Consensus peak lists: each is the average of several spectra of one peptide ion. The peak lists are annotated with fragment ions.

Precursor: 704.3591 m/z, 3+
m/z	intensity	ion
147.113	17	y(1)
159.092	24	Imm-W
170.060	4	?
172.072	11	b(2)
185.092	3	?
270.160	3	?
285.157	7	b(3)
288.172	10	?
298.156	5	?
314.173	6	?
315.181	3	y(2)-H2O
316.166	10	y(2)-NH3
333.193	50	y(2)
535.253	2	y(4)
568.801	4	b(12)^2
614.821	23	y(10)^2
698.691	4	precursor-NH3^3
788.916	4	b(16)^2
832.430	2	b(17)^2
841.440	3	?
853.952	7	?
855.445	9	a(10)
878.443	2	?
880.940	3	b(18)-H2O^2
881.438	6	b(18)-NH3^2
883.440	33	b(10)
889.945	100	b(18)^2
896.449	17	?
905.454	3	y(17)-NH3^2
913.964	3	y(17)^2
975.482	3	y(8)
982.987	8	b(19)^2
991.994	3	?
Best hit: GNLAAGGRGEPRPLTESDWK, probability 90%
Modifications: none
Calculated monoisotopic mass: 2110.0556 Da
Share of listed intensity explained: 84%
Bonds covered: 8 of 19
From protein: Glutathione synthetase (gshB, P04425)
Residues: 234-253
Organism: Escherichia coli
Residues the ladder does not order: G1-N2, A4-E10, P11-R12, P13-E16

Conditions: Organism(s): Escherichia coli. Fragmentation mode: HCD.